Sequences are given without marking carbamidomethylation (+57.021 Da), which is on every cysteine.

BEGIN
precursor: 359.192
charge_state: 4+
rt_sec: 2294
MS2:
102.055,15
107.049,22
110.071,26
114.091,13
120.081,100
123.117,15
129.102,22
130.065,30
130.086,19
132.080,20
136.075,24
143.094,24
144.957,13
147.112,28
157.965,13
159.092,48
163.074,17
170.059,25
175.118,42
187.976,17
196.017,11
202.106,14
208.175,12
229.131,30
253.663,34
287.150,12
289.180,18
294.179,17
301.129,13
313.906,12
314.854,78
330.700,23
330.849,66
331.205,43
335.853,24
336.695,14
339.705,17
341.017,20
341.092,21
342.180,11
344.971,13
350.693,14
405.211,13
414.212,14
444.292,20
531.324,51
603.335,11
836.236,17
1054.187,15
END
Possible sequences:
* RVIHATADFEFK, probability 0.90
PTMs: none
Formula: C66H100N18O18
Theoretical neutral mass: 1432.7463 Da
Share of listed intensity explained: 28%
Bonds covered: 5 of 11
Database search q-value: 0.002
Source protein: Cobalt-precorrin-8X methylmutase (cbiC, A0A0K2GAX8)
Matched peaks:
- 120.08: b2-NH3++
- 253.66: b4++
- 147.11: y1+
- 110.07: imm(H)
- 330.70: b6-H2O++
- 129.10: y1-H2O+
- 130.09: y1-NH3+
- 289.18: b5++
- 339.71: b6++
- 294.18: y2+
- 102.06: imm(E)
- 405.21: y3-H2O+

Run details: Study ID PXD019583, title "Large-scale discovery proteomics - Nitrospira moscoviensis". Origin (species): Nitrospira moscoviensis. Recorded for this sample: run type: fraction series; strain: M-1; genome: NZ_CP011801.1; material: cells; medium: NOB mineral salts medium with nitrite; setting: membrane bioreactor, steady state; extract: soluble protein fraction, high pH reversed-phase fractionated; fraction: high pH fraction 8. enzyme=trypsin. Spectra were acquired on Q Exactive.